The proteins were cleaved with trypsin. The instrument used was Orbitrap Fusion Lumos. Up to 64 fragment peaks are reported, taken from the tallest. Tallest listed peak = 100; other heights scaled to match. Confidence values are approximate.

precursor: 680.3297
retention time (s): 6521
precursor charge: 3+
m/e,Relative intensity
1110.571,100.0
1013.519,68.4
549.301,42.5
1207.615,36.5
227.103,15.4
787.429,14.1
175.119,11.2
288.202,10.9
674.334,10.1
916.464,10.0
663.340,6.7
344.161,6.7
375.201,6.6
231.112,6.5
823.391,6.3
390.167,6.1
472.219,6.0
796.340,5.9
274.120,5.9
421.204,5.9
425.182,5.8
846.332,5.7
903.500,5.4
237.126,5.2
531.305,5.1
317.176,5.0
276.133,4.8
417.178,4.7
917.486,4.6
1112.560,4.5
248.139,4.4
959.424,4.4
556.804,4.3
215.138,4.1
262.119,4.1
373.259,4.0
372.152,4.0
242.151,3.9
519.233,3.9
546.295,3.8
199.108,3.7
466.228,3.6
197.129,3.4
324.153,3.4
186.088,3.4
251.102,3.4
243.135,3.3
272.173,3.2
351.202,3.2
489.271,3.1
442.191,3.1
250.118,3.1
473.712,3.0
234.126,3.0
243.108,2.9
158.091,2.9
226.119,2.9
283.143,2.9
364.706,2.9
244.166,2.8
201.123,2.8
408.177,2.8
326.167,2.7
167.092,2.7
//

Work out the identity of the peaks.
175.12 y(1) +R; 288.20 y(2) +L; 546.30 y(4) +EE; 674.33 y(5) +Q; 787.43 y(6) +L; 916.46 y(7) +E; 1013.52 y(8) +P; 1110.57 y(9) +P; 1207.62 y(10) +P; 408.18 b(3) +(ac)-TTY; 158.09 y(1)-NH3; 227.10 b(2)-H2O; 390.17 b(3)-H2O; 262.12 FN internal; 324.15 PPE internal; 421.20 PPPE internal; 425.18 YFN internal; 472.22 NYPP internal

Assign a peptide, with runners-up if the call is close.
(ac)-TTYFNYPPPELQEELR (high, 99%)

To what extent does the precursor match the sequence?
Expected m/z 680.3301; deviation -0.5 ppm.

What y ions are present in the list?
y1, y2, y4, y5, y6, y7, y8, y9 and y10.

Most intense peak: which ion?
Identity of m/z 1110.571: y(9) - the last 9 residues (PPELQEELR), charge 1+.